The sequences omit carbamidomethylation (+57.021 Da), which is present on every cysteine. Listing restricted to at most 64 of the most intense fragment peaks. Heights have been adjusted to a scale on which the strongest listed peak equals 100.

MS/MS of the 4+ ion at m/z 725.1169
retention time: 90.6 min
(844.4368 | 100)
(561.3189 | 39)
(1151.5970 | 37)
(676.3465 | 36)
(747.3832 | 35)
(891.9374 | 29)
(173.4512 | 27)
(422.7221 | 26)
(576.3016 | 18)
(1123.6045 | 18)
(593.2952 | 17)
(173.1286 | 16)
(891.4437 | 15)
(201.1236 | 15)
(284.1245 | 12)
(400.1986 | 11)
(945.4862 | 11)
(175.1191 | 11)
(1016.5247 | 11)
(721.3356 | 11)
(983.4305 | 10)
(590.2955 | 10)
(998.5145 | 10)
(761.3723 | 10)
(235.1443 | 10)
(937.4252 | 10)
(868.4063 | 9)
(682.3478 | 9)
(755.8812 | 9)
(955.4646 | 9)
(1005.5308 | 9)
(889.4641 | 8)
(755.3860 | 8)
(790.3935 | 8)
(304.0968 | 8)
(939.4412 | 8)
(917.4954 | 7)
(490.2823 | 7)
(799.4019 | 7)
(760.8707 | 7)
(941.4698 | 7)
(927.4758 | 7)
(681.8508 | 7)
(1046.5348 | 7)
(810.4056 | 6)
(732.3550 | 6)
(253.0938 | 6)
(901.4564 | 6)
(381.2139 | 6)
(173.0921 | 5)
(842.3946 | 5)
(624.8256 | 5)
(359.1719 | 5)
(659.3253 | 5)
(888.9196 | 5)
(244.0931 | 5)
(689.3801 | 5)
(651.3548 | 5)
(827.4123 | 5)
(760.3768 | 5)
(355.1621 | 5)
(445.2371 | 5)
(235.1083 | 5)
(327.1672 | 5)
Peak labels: 175.12 -> y1; 490.28 -> y4; 561.32 -> y5; 676.35 -> y6; 747.38 -> y7; 844.44 -> y8; 422.72 -> y8++; 945.49 -> y9; 1016.52 -> y10; 400.20 -> b3; 842.39 -> b7; 1151.60 -> b10; 576.30 -> b10++; 624.83 -> b11++; 682.35 -> b12++; 755.88 -> b13++; 799.40 -> b14++; 891.94 -> b17++; 941.47 -> b18++; 659.33 -> y6-NH3; 827.41 -> y8-NH3; 927.48 -> y9-H2O; 998.51 -> y10-H2O; 790.39 -> b14-H2O++; 235.14 -> a2; 1123.60 -> a10; 173.09 -> int(AT); 235.11 -> int(FS); 253.09 -> int(HD); 284.12 -> int(PAD); 355.16 -> int(PADA)
Best match: YVHDNGRLPVPN(deam)FSAGGVATPADAALMR
ID confidence: leaning, 65%
Competing matches: YVHDNGRLPVPNFSAGGVATPADAALMR picked at isotope +1 (doubtful, 15%)

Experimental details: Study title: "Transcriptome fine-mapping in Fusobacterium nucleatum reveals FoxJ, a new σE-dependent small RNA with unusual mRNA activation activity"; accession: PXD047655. Taxon: Fusobacterium nucleatum subsp. nucleatum ATCC 23726. For digestion, trypsin was used. Peptides were fragmented with HCD and the spectra were recorded on Orbitrap Fusion.